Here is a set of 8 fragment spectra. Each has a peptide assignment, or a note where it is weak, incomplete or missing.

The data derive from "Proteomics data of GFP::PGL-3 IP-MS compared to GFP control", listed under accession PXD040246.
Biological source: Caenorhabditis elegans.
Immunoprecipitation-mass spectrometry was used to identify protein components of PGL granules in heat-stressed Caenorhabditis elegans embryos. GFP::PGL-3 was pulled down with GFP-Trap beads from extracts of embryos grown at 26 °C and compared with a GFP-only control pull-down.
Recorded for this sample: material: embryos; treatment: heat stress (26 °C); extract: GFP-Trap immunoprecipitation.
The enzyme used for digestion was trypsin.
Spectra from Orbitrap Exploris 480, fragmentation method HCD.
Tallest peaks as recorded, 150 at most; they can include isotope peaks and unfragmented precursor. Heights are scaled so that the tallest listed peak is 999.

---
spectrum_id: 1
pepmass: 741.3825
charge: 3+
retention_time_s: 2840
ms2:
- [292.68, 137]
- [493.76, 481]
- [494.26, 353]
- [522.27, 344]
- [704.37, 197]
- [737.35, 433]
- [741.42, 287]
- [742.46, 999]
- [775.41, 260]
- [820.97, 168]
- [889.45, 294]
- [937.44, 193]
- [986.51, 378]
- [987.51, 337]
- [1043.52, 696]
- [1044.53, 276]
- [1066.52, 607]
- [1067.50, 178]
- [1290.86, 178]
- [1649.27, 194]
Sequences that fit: not identified

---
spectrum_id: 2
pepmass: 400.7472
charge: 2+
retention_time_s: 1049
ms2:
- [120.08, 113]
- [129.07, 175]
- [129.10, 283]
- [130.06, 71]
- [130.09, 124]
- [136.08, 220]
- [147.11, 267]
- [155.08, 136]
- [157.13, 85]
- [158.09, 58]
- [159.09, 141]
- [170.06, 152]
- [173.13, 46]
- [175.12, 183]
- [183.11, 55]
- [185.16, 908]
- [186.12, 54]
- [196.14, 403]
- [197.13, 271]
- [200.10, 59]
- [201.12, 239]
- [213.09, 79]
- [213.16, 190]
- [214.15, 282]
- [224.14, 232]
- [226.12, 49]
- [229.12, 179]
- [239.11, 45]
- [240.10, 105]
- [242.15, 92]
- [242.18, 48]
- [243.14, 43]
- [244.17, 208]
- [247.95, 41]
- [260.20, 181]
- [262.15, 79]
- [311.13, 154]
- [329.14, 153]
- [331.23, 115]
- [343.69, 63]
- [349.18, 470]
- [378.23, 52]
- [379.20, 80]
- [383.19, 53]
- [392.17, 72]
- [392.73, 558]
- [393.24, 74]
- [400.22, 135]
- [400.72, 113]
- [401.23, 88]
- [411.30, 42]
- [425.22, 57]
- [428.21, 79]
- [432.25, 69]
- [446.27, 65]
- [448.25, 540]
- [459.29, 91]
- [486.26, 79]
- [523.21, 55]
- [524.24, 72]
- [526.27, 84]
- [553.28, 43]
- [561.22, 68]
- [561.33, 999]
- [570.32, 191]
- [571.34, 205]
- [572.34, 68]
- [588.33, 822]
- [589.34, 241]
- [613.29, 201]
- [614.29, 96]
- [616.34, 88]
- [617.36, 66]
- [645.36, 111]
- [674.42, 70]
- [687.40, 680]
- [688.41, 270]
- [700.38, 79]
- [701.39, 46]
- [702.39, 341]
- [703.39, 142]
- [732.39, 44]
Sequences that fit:
#1 IVEQALK, 95%
What each peak is:
185.16 → a2
588.33 → y5
687.40 → y6
129.10 → y1-H2O
688.41 → y6 M+1
147.11 → y1
589.34 → y5 M+1
570.32 → y5-H2O
213.16 → b2
260.20 → y2
311.13 → internal EQA-H2O
329.14 → internal EQA
130.09 → y1-NH3
331.23 → y3
459.29 → y4
428.21 → internal VEQA

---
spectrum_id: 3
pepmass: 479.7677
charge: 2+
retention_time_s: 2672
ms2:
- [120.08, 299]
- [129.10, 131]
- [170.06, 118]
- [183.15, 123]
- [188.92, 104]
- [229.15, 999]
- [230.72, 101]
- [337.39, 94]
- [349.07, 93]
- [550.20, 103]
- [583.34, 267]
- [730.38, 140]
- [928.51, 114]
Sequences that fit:
#1 MQRTGRPL, 35%
What each peak is:
229.15 → y2
730.38 → b6

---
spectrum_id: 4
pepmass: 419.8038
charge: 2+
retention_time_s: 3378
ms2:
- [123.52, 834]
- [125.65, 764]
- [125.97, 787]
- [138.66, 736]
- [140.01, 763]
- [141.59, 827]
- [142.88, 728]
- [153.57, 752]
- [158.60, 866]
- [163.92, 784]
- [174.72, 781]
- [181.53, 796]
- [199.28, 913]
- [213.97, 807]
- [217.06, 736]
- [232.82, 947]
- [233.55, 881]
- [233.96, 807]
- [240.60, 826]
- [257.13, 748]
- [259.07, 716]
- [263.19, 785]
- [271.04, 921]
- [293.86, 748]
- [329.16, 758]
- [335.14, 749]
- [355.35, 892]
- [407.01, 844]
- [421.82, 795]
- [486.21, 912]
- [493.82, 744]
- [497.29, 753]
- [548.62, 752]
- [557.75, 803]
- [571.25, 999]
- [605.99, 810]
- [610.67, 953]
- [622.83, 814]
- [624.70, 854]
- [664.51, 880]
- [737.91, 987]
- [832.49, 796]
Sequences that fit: unassigned

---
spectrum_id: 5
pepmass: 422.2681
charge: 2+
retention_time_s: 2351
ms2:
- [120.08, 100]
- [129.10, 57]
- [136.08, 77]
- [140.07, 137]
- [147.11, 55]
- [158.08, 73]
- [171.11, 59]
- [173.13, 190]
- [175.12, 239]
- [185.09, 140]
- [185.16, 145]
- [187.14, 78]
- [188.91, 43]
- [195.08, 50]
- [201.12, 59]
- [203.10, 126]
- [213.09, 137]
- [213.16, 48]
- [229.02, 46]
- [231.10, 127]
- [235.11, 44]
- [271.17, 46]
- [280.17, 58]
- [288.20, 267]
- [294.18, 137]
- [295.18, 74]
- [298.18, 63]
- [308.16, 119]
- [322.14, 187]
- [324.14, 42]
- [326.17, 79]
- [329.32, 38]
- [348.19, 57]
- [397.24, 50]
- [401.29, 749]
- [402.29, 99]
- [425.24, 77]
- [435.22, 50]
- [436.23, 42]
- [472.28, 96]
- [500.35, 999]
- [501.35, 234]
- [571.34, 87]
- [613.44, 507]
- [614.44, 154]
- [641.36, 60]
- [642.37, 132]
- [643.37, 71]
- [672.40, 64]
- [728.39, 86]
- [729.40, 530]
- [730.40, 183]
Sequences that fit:
#1 ETIVLLR, 90%
What each peak is:
500.35 → y4
401.29 → y3
613.44 → y5
288.20 → y2
175.12 → y1
501.35 → y4 M+1
614.44 → y5 M+1
185.16 → internal IV-CO
213.09 → b2-H2O
231.10 → b2
203.10 → a2
402.29 → y3 M+1
326.17 → b3-H2O
425.24 → b4-H2O
213.16 → internal IV
271.17 → y2-NH3

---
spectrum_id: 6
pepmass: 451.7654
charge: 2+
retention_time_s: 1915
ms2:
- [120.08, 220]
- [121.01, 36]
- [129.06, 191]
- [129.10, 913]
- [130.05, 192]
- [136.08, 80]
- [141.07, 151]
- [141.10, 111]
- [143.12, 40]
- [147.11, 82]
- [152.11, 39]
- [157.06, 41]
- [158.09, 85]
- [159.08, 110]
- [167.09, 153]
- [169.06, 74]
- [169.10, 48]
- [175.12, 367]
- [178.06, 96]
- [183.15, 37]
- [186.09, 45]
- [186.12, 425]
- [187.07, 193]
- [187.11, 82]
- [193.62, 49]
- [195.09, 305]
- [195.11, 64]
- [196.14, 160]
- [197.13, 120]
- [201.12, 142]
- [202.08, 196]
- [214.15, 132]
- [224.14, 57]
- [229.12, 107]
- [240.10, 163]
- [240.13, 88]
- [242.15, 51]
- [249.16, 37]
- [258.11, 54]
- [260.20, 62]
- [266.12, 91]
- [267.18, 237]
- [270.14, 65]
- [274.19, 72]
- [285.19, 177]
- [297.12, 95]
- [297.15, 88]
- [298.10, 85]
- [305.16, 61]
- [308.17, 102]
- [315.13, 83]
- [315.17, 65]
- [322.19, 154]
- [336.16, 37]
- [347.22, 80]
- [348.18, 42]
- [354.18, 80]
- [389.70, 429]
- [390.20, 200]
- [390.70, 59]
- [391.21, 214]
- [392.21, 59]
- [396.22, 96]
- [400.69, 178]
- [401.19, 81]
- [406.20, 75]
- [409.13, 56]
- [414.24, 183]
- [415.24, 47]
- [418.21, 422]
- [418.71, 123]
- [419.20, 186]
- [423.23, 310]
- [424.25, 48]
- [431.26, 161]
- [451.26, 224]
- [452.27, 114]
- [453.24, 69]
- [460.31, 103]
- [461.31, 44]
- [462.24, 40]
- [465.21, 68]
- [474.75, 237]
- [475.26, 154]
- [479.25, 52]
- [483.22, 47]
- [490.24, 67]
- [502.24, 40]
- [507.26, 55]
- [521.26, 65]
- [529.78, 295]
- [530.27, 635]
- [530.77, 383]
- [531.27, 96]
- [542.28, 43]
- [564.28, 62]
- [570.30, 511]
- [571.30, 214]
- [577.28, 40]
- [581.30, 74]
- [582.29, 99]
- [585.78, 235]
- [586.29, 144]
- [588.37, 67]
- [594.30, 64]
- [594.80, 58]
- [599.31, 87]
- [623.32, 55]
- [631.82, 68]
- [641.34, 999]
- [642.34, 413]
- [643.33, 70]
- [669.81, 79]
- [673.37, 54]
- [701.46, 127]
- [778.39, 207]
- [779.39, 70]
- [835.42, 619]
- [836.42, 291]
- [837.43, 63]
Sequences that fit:
#1 SNLQLSLK, 65%
What each peak is:
129.10 → y1-H2O
202.08 → b2
701.46 → y6
460.31 → y4
297.15 → b3-H2O
147.11 → y1
347.22 → y3
643.33 → b6
588.37 → y5
315.17 → b3
260.20 → y2

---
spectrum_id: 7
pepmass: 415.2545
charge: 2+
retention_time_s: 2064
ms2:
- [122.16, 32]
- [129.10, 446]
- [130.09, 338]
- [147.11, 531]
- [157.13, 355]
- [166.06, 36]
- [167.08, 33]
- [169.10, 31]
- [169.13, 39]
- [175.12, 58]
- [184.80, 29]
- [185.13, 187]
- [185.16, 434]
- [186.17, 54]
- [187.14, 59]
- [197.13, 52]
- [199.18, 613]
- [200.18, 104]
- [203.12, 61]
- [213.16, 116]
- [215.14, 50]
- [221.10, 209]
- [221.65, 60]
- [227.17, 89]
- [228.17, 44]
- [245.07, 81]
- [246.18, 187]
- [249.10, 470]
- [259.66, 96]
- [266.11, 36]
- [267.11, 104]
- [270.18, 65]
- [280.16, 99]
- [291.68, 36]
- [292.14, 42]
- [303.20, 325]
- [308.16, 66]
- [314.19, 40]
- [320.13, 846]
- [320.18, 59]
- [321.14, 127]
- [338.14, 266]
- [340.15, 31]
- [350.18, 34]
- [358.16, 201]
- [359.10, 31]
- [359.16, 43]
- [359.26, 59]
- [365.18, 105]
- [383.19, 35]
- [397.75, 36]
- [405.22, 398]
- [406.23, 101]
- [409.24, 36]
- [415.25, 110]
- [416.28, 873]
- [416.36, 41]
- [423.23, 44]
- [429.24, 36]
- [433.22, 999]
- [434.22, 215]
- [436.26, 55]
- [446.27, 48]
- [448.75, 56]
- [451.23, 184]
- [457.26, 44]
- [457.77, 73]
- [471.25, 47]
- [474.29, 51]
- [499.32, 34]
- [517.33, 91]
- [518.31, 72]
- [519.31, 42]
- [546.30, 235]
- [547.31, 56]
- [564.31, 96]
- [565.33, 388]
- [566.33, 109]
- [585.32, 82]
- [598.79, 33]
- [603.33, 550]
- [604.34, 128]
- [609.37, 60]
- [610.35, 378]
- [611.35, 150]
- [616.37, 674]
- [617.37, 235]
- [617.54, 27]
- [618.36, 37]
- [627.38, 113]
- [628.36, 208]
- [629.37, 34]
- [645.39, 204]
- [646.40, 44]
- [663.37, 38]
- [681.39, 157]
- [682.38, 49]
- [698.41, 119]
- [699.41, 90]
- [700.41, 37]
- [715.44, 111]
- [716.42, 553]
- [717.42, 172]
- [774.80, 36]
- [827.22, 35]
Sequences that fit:
#1 LIEDLVK, 90%
What each peak is:
199.18 → a2
716.42 → y6
603.33 → y5
147.11 → y1
129.10 → y1-H2O
130.09 → y1-NH3
358.16 → internal IED
246.18 → y2
717.42 → y6 M+1
604.34 → y5 M+1
200.18 → a2 M+1
227.17 → b2
585.32 → y5-H2O
359.26 → y3
474.29 → y4
471.25 → b4
457.26 → y4-NH3
228.17 → y2-H2O
340.15 → internal IED-H2O

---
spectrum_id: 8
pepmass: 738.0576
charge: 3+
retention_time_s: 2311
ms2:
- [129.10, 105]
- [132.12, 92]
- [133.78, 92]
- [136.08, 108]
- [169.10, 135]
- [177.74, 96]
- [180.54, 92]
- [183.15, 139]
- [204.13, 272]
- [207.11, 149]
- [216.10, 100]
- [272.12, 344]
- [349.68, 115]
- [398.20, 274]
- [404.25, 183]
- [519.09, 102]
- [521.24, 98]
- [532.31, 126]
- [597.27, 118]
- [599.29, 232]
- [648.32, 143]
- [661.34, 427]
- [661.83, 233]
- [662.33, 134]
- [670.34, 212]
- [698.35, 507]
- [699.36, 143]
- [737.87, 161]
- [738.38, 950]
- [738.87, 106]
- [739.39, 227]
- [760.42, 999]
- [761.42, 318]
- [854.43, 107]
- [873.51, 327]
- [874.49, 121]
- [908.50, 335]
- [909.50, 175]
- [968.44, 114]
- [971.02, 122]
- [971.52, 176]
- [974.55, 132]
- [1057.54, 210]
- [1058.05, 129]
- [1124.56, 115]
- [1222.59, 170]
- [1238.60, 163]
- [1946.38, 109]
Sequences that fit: unassigned